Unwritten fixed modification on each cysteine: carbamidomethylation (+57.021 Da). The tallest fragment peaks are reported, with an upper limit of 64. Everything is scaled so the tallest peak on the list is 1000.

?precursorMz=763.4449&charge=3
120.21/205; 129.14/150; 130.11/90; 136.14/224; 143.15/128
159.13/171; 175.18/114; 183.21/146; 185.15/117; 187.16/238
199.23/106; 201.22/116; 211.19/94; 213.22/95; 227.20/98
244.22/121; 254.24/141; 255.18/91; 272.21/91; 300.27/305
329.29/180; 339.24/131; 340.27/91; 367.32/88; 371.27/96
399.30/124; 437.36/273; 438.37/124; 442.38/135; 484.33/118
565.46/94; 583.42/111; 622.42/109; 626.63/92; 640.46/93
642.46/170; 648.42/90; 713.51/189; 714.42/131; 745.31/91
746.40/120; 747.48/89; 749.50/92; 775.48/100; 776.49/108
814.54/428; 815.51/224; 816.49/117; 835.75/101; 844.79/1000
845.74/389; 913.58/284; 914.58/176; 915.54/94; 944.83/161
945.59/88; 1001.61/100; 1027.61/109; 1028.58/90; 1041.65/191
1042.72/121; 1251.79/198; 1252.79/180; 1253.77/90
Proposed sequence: SVLVTTPPIEPLQVTATVLGPR
Confidence: secure, 99%
Runners-up: none
Formula: C104H178N26O31
Monoisotopic mass: 2287.3151 Da
Explained intensity: 49%
Bonds covered: 14 of 21
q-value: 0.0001
Measured neutral mass: 2287.313 Da
Stretches of unproven order: S1-V2, P7-E10, P11-L12, T17-V18
Annotated peaks:
y1 +R: 175.18
y2 +P: 272.21
y3 +G: 329.29
y4 +L: 442.38
y6 +TV: 642.46
y7 +A: 713.51
y8 +T: 814.54
y9 +V: 913.58
y10 +Q: 1041.65
y12 +PL: 1251.79
y12^2+: 626.63
y16^2+: 844.79
b2 +SV: 187.16
b3 +L: 300.27
b4 +V: 399.30
y2-H2O: 254.24
b6-H2O: 583.42
a2: 159.13
y8 13C: 815.51
y9 13C: 914.58
y10 13C: 1042.72
y12 13C: 1252.79

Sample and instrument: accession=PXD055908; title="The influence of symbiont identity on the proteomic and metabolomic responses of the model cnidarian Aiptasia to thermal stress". Organism of origin: Exaiptasia diaphana. The study asks how the identity of the dinoflagellate symbiont (native Breviolum minutum versus non-native Symbiodinium microadriaticum or Durusdinium trenchii) shapes the host proteome and metabolome response of the anemone Aiptasia to heat stress. Inoculated anemones were kept at control temperature or ramped to 32 °C, with 5 replicate jars per symbiont and temperature, and the host fraction was analysed. The sample: material: host tissue fraction (symbionts removed). Digestion was done with trypsin. Acquired on Orbitrap Fusion Lumos with HCD. Fragment tolerance: 0.5 m/z.